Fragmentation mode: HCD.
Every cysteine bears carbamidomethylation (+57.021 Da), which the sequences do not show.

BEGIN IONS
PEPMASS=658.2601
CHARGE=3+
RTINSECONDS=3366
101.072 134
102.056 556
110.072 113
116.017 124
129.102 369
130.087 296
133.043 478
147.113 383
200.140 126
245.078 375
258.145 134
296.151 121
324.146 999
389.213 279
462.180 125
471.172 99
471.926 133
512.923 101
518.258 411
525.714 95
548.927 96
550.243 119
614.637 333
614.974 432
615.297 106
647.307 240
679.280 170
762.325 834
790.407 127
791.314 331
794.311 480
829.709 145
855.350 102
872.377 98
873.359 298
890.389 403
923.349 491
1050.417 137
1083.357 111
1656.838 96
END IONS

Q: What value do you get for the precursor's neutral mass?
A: By the relation M = (m/z − 1.00728) × 3, M is 1971.758 Da.

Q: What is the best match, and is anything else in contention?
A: HWPEEDECQDEENQK
Certainty: firm

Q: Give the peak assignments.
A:
| m/z | ion |
|---|---|
| 147.113 | y1 |
| 389.213 | y3 |
| 518.258 | y4 |
| 647.307 | y5 |
| 762.325 | y6 |
| 890.389 | y7 |
| 1050.417 | y8 |
| 525.714 | y8^2 |
| 324.146 | b2 |
| 550.243 | b4 |
| 679.280 | b5 |
| 794.311 | b6 |
| 923.349 | b7 |
| 462.180 | b7^2 |
| 129.102 | y1-H2O |
| 130.087 | y1-NH3 |
| 258.145 | y2-NH3 |
| 872.377 | y7-H2O |
| 873.359 | y7-NH3 |
| 296.151 | a2 |
| 245.078 | internal ED |
| 471.172 | internal PEED |
| 101.072 | immonium Q |
| 102.056 | immonium E |
| 110.072 | immonium H |
| 133.043 | immonium C(cam) |

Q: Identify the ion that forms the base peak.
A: Assignment for m/z 324.146: b2, i.e. the first 2 residues (HW), charge 1+.